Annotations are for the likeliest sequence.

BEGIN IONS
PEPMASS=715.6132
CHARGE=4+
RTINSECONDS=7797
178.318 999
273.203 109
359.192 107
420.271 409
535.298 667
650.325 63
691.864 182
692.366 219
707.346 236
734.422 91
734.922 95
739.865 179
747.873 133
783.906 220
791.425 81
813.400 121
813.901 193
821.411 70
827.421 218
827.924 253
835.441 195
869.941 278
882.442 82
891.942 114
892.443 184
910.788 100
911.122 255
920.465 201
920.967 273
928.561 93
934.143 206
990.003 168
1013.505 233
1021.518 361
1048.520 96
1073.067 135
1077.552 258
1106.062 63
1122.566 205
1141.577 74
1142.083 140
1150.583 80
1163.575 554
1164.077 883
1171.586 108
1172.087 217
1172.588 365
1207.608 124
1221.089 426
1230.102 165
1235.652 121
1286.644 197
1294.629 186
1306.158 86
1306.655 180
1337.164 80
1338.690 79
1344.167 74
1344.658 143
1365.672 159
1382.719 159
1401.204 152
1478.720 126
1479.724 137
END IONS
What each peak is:
  747.87 y14++
  821.41 y15++ +F
  1171.59 y21++
  882.44 z8+
  1207.61 z11+ +EVP
  1294.63 z12+ +S
  1478.72 z14+ +SP
  739.87 z14++
  813.40 z15++ +F
  869.94 z16++ +L
  920.47 z17++ +T
  1013.51 z18++ +W
  1077.55 z19++ +K
  1106.06 z20++ +G
  1163.58 z21++ +D
  1221.09 z22++ +D
  1344.17 z24++ +VF
  1164.08 b20++
  273.20 c2+ +RV
  420.27 c3+ +F
  535.30 c4+ +D
  650.33 c5+ +D
  707.35 c6+ +G
  835.44 c7+ +K
  1021.52 c8+ +W
  1122.57 c9+ +T
  1235.65 c10+ +L
  1382.72 c11+ +F
  691.86 c11++
  783.91 c13++ +SP
  827.42 c14++ +S
  891.94 c15++ +E
  990.00 c17++ +VP
  1172.59 c20++ +DLH
  1230.10 c21++ +D
  1286.64 c22++ +L
  1337.16 c23++ +T
  910.79 c24+++ +G
  1479.72 z14+H+
  692.37 c11++ iso1
  813.90 z15++ iso1
  827.92 c14++ iso1
  892.44 c15++ iso1
  911.12 c24+++ iso1
  920.97 z17++ iso1
  1172.09 y21++ iso1
  1344.66 z24++ iso1
Potential peptides:
* RVFDDGKWTLFSPSEVPDLHDLTGK: 99%
Modified residues: none
Calculated monoisotopic mass: 2858.4239 Da
Explained intensity: 78%
Backbone bonds with an ion: 20 of 24

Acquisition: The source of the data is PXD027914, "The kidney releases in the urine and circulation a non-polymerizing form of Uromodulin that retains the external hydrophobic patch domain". Conditions of this sample: organism: Homo sapiens; method: Orbitrap Fusion Lumos, trypsin digest, EThcD. The proteins were cleaved with trypsin. The fragments were produced by EThcD.